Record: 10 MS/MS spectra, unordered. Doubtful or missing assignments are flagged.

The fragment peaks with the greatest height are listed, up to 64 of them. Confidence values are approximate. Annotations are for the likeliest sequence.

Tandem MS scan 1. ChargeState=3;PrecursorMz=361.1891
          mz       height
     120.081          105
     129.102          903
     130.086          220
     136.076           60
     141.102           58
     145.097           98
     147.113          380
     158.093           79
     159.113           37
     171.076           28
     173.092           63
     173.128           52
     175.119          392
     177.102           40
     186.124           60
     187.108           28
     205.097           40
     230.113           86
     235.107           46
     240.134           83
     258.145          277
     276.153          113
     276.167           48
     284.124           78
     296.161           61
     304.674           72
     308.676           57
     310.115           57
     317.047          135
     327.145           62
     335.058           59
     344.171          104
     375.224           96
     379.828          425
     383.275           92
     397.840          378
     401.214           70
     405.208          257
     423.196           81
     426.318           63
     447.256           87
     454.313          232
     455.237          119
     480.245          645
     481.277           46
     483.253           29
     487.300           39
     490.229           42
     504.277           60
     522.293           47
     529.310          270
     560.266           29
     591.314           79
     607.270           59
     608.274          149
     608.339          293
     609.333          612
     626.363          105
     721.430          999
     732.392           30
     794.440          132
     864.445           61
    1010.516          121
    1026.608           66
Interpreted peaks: {"147.113": "y1+", "276.153": "y2+", "375.224": "y3+", "522.293": "y4+", "794.440": "y6+", "455.237": "y7++", "1010.516": "y8+", "173.092": "b2+", "560.266": "b5+", "129.102": "y1-H2O+", "130.086": "y1-NH3+", "258.145": "y2-H2O+", "504.277": "y4-H2O+", "591.314": "y5-H2O+", "296.161": "y5-H2O++", "145.097": "a2+", "120.081": "imm(F)"}
Peptide call: ATDK[+57.0215]SFVEK 75%; anything else 25%
Measured neutral mass: 1080.545 Da

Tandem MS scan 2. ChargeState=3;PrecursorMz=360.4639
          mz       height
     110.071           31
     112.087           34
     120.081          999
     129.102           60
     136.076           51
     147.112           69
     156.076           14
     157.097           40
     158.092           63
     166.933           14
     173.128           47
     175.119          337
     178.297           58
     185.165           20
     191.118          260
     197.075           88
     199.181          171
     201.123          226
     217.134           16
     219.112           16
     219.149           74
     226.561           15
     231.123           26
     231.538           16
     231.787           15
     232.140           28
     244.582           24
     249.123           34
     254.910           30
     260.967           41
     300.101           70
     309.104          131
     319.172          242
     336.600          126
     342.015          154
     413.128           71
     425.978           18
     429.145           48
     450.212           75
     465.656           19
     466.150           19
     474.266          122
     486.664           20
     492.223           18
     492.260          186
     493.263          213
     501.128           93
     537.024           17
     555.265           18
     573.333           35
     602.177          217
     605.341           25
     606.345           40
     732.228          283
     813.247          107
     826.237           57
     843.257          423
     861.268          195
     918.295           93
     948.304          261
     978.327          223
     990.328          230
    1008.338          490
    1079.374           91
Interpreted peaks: {"175.119": "y1+", "232.140": "y2+", "319.172": "y3+", "450.212": "y4+", "732.228": "y6+", "861.268": "y7+", "1008.338": "y8+", "219.112": "b2+", "501.128": "b4+", "158.092": "y1-NH3+", "843.257": "y7-H2O+", "990.328": "y8-H2O+", "191.118": "a2+", "1079.374": "precursor+", "112.087": "imm(R-NH3)", "120.081": "imm(F)"}
Peptide call: AFEDEMSGR plus a calcium ion in place of two protons (+37.947 Da), site not determined 90%
Measured neutral mass: 1078.370 Da

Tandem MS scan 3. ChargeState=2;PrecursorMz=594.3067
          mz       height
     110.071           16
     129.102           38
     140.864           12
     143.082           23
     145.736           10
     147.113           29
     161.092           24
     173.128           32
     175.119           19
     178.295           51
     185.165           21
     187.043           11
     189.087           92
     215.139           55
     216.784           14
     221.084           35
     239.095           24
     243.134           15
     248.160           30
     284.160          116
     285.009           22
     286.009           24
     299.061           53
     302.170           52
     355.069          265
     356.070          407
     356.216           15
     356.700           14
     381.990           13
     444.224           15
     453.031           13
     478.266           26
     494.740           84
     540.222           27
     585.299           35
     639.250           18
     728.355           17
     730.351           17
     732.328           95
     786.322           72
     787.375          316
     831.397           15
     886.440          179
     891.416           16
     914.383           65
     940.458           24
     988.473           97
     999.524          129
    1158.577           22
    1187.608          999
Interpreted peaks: {"147.113": "y1+", "248.160": "y2+", "478.266": "y4+", "730.351": "y6+", "787.375": "y7+", "886.440": "y8+", "999.524": "y9+", "189.087": "b2+", "302.170": "b3+", "940.458": "b9+", "129.102": "y1-H2O+", "284.160": "b3-H2O+", "161.092": "a2+", "585.299": "precursor-H2O++", "1187.608": "precursor+", "110.071": "imm(H)"}
Peptide call: STLVGHDT[-18.0106]FTK 65%; STLVGHD[-18.0106]TFTK 20%; anything else 15%
Measured neutral mass: 1186.599 Da

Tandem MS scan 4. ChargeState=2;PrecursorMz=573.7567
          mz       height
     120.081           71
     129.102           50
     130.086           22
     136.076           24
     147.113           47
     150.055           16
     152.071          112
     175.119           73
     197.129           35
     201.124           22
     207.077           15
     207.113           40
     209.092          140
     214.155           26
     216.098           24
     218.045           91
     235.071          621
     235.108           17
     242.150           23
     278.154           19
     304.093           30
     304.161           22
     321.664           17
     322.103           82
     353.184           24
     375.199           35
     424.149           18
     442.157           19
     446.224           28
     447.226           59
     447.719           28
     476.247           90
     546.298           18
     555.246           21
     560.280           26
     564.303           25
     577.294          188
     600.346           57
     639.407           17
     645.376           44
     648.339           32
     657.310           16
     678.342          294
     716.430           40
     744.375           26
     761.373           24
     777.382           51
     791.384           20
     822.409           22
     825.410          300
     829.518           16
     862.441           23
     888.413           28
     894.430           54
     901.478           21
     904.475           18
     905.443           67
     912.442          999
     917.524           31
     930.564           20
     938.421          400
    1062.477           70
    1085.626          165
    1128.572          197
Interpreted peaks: no ion series assigned
Peptide call: no reliable match
Measured neutral mass: 1145.499 Da

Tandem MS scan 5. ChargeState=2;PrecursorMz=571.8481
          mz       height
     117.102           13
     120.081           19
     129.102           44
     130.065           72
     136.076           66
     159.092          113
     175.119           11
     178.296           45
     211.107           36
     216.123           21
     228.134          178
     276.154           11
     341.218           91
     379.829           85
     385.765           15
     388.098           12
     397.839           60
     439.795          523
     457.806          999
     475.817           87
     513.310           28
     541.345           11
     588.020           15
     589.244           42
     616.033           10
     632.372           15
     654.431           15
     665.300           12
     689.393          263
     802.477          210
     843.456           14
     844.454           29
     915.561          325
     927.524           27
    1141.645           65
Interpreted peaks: {"175.119": "y1+", "632.372": "y6+", "689.393": "y7+", "802.477": "y8+", "915.561": "y9+", "228.134": "b2+", "341.218": "b3+", "513.310": "y10-H2O++", "211.107": "b2-NH3+"}
Peptide call: VQLLGSGSILR 90%
PTMs: none
Error: -0.2 ppm
Explained intensity: 32%
Backbone bonds with an ion: 5 of 10
Measured neutral mass: 1141.682 Da

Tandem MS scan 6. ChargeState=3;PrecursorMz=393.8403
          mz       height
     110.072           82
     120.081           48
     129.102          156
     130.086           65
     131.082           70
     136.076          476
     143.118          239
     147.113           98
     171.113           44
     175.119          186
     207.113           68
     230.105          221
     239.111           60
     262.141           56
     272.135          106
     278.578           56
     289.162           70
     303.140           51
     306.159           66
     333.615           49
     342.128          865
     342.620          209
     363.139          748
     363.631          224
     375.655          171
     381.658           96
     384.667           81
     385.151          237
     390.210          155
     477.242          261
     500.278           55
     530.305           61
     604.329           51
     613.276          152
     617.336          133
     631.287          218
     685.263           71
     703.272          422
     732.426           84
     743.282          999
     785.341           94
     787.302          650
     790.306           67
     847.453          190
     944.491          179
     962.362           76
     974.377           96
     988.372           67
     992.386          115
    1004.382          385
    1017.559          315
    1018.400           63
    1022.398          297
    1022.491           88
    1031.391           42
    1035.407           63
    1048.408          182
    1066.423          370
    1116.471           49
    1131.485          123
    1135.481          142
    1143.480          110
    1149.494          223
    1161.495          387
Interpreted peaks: {"175.119": "y1+", "289.162": "y2+", "390.210": "y3+", "477.242": "y4+", "1066.423": "y9+", "171.113": "b2+", "703.272": "b6+", "790.306": "b7+", "272.135": "y2-NH3+", "1048.408": "y9-H2O+", "685.263": "b6-H2O+", "988.372": "b9-NH3+", "143.118": "a2+", "110.072": "imm(H)"}
Peptide call: LGIHEDSTNR + a calcium ion in place of two protons (+37.947 Da) (site open) 90%
Measured neutral mass: 1178.499 Da

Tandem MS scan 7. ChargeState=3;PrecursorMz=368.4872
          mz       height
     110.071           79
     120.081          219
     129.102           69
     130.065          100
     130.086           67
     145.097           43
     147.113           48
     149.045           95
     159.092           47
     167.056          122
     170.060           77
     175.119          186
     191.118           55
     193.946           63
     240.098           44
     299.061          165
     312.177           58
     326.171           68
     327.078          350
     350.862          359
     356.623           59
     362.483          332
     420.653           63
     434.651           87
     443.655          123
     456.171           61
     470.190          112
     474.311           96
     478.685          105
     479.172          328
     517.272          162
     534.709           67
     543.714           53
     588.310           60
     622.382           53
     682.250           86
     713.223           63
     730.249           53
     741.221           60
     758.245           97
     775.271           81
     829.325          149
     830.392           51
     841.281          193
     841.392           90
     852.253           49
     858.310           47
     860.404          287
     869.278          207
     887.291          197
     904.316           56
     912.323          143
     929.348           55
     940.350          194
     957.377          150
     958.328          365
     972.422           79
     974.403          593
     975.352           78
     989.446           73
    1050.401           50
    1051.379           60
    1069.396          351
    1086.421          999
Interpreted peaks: no ion series assigned
Peptide call: none found
Measured neutral mass: 1102.440 Da

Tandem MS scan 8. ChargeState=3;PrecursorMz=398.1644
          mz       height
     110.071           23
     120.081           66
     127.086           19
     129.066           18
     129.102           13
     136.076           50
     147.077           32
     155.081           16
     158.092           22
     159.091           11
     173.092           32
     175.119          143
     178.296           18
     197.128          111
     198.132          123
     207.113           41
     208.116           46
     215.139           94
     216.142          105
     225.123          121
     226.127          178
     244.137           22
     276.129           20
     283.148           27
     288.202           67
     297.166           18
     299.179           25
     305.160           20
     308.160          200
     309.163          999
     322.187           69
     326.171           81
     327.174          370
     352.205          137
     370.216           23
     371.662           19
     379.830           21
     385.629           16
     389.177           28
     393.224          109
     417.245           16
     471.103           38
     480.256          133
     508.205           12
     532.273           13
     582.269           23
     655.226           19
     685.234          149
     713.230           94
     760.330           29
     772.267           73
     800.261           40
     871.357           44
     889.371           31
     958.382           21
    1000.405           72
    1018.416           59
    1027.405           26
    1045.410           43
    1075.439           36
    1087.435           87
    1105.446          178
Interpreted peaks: {"175.119": "y1+", "322.187": "y2+", "393.224": "y3+", "480.256": "y4+", "760.330": "y6+", "889.371": "y7+", "1018.416": "y8+", "1105.446": "y9+", "713.230": "b6+", "800.261": "b7+", "158.092": "y1-NH3+", "305.160": "y2-NH3+", "371.662": "y6-H2O++", "871.357": "y7-H2O+", "1000.405": "y8-H2O+", "1087.435": "y9-H2O+", "147.077": "a2+", "685.234": "a6+", "772.267": "a7+", "120.081": "imm(F)"}
Peptide call: SSEEIESAFR and a calcium ion in place of two protons (+37.947 Da), position not fixed by the fragments 90%
Measured neutral mass: 1191.471 Da

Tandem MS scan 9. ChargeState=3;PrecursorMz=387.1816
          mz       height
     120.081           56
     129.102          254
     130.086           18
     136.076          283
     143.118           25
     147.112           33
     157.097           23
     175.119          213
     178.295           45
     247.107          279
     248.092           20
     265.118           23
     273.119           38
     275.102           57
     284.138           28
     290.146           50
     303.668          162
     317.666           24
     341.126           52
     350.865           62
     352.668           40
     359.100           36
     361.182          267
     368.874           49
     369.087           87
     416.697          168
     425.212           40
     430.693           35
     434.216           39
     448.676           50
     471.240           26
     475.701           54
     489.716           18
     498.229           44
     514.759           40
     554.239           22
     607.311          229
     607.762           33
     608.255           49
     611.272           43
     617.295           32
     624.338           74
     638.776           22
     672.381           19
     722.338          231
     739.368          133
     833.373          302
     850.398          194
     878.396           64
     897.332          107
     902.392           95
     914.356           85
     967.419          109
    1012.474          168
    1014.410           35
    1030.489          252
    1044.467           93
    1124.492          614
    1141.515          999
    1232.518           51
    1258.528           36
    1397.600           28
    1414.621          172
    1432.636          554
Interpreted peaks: no ion series assigned
Peptide call: no reliable match
Measured neutral mass: 1158.523 Da

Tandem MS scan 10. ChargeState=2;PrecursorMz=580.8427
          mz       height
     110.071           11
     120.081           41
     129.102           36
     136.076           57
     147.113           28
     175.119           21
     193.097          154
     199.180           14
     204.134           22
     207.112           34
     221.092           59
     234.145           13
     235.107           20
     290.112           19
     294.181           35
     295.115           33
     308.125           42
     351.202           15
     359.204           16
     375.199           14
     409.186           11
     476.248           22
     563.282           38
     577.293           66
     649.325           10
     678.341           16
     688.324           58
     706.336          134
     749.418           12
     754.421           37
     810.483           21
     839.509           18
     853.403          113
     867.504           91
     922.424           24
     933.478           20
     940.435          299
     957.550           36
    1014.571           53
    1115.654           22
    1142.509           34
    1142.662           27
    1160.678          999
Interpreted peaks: {"147.113": "y1+", "294.181": "y2+", "754.421": "b7+", "867.504": "b8+", "1014.571": "b9+", "129.102": "y1-H2O+", "839.509": "a8+", "1160.678": "precursor+", "120.081": "imm(F)"}
Peptide call: [+57.0215]-RPLTAGTLFK 30%; anything else 70%
Measured neutral mass: 1159.671 Da

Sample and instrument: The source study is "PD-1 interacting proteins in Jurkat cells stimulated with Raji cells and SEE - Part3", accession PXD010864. The sample comes from Homo sapiens. Affinity purification-mass spectrometry of Twin-Strep-tagged PD-1 expressed in Jurkat T cells to define the PD-1 interactome after contact with Raji B cells, with or without PD-L1 and the superantigen SEE. Cells were lysed before or 2 and 5 min after contact, with untagged PD-1 Jurkat cells as specificity controls, in three biological replicates. The runs here are peak lists from data-dependent runs used for spectral library building. Proteins were cut into peptides with trypsin. For these measurements the instrument was Orbitrap Fusion Lumos. Fragment m/z values are singly charged equivalents where a charge could be assigned, and as recorded otherwise.